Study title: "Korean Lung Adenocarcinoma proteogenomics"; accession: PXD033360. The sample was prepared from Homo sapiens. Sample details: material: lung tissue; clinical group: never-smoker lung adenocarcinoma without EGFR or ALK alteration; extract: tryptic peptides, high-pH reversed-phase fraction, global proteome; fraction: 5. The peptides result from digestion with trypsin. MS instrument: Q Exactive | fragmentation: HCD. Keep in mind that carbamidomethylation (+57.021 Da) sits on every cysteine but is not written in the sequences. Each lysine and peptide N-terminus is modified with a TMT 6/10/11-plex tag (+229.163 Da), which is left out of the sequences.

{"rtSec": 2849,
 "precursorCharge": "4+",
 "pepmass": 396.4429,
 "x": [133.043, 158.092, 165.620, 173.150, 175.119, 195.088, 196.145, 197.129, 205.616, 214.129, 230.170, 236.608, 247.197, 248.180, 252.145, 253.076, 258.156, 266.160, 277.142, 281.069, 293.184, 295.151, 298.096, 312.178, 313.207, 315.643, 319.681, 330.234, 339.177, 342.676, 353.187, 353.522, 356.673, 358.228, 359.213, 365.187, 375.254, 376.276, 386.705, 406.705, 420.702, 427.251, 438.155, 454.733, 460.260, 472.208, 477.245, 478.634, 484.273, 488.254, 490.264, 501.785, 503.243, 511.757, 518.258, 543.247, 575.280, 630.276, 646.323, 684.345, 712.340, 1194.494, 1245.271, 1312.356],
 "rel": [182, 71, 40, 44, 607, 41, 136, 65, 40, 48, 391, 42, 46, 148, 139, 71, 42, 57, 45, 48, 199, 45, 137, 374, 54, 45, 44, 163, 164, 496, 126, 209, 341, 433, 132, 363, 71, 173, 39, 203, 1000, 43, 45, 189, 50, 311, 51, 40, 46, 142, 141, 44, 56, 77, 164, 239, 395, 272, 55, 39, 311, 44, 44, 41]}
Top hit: QCGHQISACHR
How sure: 99%
Modified residues: only the fixed ones; Elemental formula: C60[13C]4H104N23[15N]O19S2; Monoisotopic mass: 1581.7456 Da; Precursor mass error: -1.9 ppm; Bond coverage: 10 of 10; Measured neutral mass: 1581.742 Da; Residues the ladder does not order: none
Annotation: 133.043 is immonium C(cam), 158.092 is y1-NH3, 175.119 is y1, 195.088 is int GH, 230.170 is whole tag, 236.608 is y3^2, 295.151 is y2-NH3, 298.096 is int CH, 312.178 is y2, 315.643 is y5^2, 330.234 is a1, 356.673 is b4^2, 358.228 is b1, 420.702 is b5^2, 472.208 is y3, 477.245 is b6^2, 490.264 is a2, 511.757 is b7-H2O^2, 518.258 is b2, 543.247 is y4, 575.280 is b3, 630.276 is y5, 684.345 is a4, 712.340 is b4